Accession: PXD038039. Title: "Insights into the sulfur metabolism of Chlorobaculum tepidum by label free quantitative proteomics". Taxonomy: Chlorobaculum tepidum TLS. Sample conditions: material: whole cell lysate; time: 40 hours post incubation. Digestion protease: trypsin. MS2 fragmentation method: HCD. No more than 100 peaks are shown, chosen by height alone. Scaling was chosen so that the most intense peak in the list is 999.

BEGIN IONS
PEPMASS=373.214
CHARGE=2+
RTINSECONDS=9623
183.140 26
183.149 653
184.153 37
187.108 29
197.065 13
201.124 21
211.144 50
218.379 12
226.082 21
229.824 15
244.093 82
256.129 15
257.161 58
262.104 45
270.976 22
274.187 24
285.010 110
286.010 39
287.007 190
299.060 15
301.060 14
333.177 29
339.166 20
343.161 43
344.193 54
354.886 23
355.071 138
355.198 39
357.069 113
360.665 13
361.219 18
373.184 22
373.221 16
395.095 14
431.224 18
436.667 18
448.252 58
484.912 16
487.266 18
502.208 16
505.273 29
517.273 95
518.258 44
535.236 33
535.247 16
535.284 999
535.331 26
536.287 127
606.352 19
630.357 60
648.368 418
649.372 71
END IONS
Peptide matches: {"PISSSVR": "99%"}
PTMs: none | Elemental formula: C31H56N10O11 | Calculated mass: 744.4130 Da | Protein: Iron-sulfur cluster carrier protein (CT1785, Q8KBK2) | Peptide ends: one end was not made by the enzyme
Explained peaks: a2 = 183.15; a2 M+1 = 184.15; internal SV = 187.11; internal IS = 201.12; b2 = 211.14; internal SSS-H2O = 244.09; y2-NH3 = 257.16; internal SSS = 262.10; y2 = 274.19; y3-NH3 = 344.19; y3 = 361.22; y4-NH3 = 431.22; y4 = 448.25; y5-H2O = 517.27; y5-NH3 = 518.26; y5 = 535.28; y5 M+1 = 536.29; y6-H2O = 630.36; y6 = 648.37; y6 M+1 = 649.37